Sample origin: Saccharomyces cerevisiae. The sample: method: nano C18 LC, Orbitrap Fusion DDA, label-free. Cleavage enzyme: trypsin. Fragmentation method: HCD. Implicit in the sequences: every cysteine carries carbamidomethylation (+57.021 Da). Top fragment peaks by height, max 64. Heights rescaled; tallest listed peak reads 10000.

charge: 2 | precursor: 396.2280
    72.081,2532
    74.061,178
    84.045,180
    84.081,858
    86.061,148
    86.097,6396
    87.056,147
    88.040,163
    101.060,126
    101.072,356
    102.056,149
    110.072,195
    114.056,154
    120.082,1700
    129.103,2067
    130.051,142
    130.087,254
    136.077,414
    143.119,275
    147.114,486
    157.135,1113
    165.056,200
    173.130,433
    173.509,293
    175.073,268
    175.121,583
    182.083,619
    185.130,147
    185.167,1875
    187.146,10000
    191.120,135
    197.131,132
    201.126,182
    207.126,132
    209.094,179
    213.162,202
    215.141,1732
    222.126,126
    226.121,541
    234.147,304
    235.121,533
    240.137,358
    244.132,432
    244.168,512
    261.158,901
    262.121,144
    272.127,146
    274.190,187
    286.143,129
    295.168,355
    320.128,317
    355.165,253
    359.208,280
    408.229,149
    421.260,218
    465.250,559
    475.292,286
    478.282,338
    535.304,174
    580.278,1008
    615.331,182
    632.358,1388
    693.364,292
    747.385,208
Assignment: [+42.0106]-ASLPHPK
Confidence in the match: strong, 95%
Modified residues: acetylation on the N-terminus | Monoisotopic mass: 790.4337 Da | Precursor mass error: +9.7 ppm | Cleavages seen: 4 of 6 | Protein match: Large ribosomal subunit protein eL32 (RPL32, P38061) | Location: 2-8 | Organism: Saccharomyces cerevisiae | Precursor neutral mass: 790.441 Da
Interpreted peaks: [(84.08, "imm K-NH3"), (86.06, "a1"), (86.10, "imm L/I"), (110.07, "imm H"), (114.06, "b1"), (129.10, "y1-H2O"), (130.09, "y1-NH3"), (147.11, "y1"), (244.17, "y2"), (478.28, "y4")]